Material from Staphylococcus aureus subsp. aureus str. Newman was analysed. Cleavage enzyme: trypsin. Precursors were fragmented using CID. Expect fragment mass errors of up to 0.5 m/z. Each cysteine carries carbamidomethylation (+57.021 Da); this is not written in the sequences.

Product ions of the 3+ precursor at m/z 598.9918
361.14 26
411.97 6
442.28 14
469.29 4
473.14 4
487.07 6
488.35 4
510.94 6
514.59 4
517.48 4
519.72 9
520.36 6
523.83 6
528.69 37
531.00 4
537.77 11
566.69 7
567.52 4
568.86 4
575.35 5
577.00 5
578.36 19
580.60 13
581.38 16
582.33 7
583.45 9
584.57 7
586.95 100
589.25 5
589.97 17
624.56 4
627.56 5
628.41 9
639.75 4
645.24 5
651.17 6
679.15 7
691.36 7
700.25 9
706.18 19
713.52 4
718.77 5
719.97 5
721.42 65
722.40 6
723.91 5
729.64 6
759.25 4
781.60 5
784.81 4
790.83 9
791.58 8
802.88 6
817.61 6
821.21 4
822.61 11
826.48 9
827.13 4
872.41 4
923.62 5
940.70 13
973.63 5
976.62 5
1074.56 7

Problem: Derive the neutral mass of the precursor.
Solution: In daltons, 1793.954, from (m/z − 1.00728) × 3.

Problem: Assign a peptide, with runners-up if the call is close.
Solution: TNK[Label:13C(6)15N(2)]YIDETTPWVLAK[Label:13C(6)15N(2)] (0.99)

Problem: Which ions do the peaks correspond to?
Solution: 361.14 is y6++, 411.97 is y7++, 528.69 is b9-H2O++, 537.77 is b9++, 624.56 is y5, 628.41 is b5, 721.42 is y6, 790.83 is y13++, 822.61 is y7, 872.41 is b7, 923.62 is y8, 973.63 is b8, 1074.56 is b9

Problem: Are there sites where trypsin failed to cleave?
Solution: No missed cleavages.